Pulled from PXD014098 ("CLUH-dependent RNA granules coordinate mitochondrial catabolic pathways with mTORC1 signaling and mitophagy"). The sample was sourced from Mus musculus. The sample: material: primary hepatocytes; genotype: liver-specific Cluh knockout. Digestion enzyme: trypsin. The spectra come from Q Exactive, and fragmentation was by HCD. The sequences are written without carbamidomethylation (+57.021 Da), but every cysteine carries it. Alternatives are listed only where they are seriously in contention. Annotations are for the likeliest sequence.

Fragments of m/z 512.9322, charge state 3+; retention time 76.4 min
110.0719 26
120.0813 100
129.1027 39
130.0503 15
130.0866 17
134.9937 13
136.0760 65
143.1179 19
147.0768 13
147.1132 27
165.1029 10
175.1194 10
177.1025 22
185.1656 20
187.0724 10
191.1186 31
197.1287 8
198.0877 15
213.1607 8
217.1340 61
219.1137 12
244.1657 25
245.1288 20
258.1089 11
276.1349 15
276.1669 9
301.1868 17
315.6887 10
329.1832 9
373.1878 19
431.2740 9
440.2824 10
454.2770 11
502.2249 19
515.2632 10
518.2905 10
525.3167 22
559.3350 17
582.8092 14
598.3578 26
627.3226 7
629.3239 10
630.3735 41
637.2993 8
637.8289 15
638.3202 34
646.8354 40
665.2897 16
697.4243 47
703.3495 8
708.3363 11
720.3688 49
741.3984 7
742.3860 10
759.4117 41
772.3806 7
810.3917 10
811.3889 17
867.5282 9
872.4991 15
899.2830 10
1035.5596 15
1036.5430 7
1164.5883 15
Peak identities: y1 (147.1132), y3 (431.2740), y4 (559.3350), y5 (630.3735), y5(2+) (315.6887), y6 (759.4117), y7 (872.4991), y8 (1035.5596), y8(2+) (518.2905), y9(2+) (582.8092), y10(2+) (646.8354), y11(2+) (720.3688), b2 (245.1288), b3 (373.1878), b4 (502.2249), b5 (665.2897), y1-H2O (129.1027), y1-NH3 (130.0866), y6-H2O (741.3984), y6-NH3 (742.3860), y10-H2O(2+) (637.8289), y10-NH3(2+) (638.3202), a2 (217.1340), a5 (637.2993), QE internal (258.1089), FQ internal (276.1349), imm(F) (120.0813), imm(Y) (136.0760)
Call: PFQEYLEAQRQK (confident, 99%)
Mass error: +1.0 ppm; Share of listed intensity explained: 58%; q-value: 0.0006; From protein: Vacuole membrane protein 1 (Vmp1, Q99KU0); Position in protein: 337-348; Neutral mass: 1535.775 Da; Order not fixed by the main ion series: R10-Q11